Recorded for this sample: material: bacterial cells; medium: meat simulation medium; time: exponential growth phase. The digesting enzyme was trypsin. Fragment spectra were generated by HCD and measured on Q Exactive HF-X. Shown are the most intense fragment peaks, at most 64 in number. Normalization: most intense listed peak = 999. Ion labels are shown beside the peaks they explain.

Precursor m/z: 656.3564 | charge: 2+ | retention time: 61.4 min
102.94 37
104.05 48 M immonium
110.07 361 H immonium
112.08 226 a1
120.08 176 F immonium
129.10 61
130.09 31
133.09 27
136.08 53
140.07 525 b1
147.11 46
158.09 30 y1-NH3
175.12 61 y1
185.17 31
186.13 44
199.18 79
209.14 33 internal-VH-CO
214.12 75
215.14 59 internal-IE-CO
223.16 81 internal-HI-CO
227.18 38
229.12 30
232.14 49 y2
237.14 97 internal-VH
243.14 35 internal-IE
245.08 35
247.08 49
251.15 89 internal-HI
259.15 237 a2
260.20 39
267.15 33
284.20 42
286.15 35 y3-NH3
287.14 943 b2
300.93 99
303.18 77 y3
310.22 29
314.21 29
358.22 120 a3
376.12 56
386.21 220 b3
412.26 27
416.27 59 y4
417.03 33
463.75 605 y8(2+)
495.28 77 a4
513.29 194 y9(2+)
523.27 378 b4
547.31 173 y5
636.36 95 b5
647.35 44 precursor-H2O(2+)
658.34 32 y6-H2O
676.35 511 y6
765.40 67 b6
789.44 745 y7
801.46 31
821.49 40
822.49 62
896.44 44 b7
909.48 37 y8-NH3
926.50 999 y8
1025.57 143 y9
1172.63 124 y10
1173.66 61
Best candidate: (ac)-PFVHIEMLAGR
Est. probability: 0.99
Lower-ranked matches: none in contention
Mods: acetylation on the N-terminus
Molecular formula: C60H94N16O15S
Mass error: +13.5 ppm
Explained intensity: 87%
Species: Carnobacterium maltaromaticum
Observed mass: 1310.698 Da
Order taken from the database: none